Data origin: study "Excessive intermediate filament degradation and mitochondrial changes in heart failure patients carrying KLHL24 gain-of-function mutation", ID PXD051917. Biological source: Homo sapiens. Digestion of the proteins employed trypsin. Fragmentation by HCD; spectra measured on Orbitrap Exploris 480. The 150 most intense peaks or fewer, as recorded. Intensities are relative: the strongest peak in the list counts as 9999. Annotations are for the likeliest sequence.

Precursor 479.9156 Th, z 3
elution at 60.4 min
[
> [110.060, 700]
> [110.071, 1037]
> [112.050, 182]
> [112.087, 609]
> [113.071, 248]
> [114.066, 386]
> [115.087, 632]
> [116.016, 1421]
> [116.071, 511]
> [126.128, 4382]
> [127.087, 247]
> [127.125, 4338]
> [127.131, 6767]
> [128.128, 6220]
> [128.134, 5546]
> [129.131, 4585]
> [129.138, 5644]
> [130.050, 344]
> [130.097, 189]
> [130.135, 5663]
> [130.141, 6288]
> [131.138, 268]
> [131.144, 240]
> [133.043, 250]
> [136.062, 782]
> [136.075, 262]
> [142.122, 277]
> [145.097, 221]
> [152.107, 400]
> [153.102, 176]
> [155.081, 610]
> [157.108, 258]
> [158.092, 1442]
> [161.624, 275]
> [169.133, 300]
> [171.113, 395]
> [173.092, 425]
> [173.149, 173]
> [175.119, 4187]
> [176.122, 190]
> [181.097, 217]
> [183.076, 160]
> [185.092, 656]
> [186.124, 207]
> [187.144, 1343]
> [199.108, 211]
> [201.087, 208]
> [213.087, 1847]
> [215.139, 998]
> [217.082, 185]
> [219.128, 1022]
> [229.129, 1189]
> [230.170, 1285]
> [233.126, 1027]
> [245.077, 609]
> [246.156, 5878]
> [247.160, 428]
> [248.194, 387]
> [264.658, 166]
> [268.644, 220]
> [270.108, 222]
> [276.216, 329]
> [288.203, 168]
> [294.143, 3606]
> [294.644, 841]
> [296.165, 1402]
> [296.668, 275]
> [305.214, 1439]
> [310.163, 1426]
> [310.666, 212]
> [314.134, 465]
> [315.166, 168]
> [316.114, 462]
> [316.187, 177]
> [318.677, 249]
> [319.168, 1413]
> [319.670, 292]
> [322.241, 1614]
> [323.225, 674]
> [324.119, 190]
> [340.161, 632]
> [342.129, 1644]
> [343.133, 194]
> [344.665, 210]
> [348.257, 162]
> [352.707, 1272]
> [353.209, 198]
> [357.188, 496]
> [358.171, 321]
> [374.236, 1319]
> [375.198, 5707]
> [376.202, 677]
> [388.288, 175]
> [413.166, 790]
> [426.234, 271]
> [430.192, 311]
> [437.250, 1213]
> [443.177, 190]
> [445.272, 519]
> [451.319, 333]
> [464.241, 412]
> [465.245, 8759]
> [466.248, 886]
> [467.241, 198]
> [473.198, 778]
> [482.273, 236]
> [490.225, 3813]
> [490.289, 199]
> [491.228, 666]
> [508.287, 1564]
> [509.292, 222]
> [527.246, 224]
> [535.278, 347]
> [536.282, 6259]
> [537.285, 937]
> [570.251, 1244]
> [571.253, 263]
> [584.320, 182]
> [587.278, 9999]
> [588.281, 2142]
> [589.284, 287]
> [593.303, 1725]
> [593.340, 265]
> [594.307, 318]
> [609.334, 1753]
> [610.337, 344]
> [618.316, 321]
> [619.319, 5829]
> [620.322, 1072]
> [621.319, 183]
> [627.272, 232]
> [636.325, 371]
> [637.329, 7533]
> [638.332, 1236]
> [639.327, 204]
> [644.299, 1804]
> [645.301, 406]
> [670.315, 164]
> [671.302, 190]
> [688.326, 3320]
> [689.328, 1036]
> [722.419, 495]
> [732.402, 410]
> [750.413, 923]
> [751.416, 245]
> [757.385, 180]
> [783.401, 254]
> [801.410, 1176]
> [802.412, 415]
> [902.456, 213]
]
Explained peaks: 175.119 (y1), 246.156 (y2), 375.198 (y3), 490.225 (y4), 587.278 (y5), 294.143 (y5^2+), 688.326 (y6), 344.665 (y6^2+), 801.410 (y7), 902.456 (y8), 465.245 (b1), 536.282 (b2), 637.329 (b3), 750.413 (b4), 157.108 (y1-18), 158.092 (y1-17), 229.129 (y2-17), 357.188 (y3-18), 358.171 (y3-17), 473.198 (y4-17), 570.251 (y5-17), 670.315 (y6-18), 671.302 (y6-17), 783.401 (y7-18), 619.319 (b3-18), 732.402 (b4-18), 437.250 (a1), 508.287 (a2), 609.334 (a3), 722.419 (a4), 145.097 (internal-AT-28), 155.081 (internal-AT-18), 171.113 (internal-TP-28), 173.092 (internal-AT), 181.097 (internal-TP-18), 183.076 (internal-EA-18), 185.092 (internal-PD-28), 187.144 (internal-TI-28), 199.108 (internal-TP), 201.087 (internal-EA), 213.087 (internal-PD), 215.139 (internal-TI), 217.082 (internal-DE-28), 245.077 (internal-DE), 314.134 (internal-TPD), 316.114 (internal-DEA), 316.187 (internal-TIT), 324.119 (internal-PDE-18), 342.129 (internal-PDE), 413.166 (internal-PDEA), 443.177 (internal-TPDE), 112.087 (imm R-17), 133.043 (imm C(cam)), 305.214 (cleaved tag), 126.128 (reporter), 127.125 (reporter), 127.131 (reporter), 128.128 (reporter), 128.134 (reporter), 129.131 (reporter), 129.138 (reporter), 130.135 (reporter), 130.141 (reporter), 131.138 (reporter), 131.144 (reporter), 176.122 (y1 isotope), 247.160 (y2 isotope), 294.644 (y5^2+ isotope), 343.133 (internal-PDE isotope), 376.202 (y3 isotope), 466.248 (b1 isotope), 491.228 (y4 isotope), 509.292 (a2 isotope), 537.285 (b2 isotope), 571.253 (y5-17 isotope), 588.281 (y5 isotope), 589.284 (y5 2nd isotope), 610.337 (a3 isotope), 620.322 (b3-18 isotope), 638.332 (b3 isotope), 689.328 (y6 isotope), 751.416 (b4 isotope), 802.412 (y7 isotope)
Best match: (tmtpro)-C(cam)ATITPDEAR (prob. 99%)
PTMs: a TMTpro tag on the N-terminus and carbamidomethylation on C1
Chemical formula: C53[13C]7H101N15[15N]2O21S
Monoisotopic mass: 1436.7254 Da
Precursor mass error: -0.3 ppm
Intensity explained: 82%
Bond coverage: 9 of 9
Source protein: Isocitrate dehydrogenase [NADP], mitochondrial (IDH2, P48735)
Location: 113-122
Organism: Homo sapiens
Stretches of unproven order: none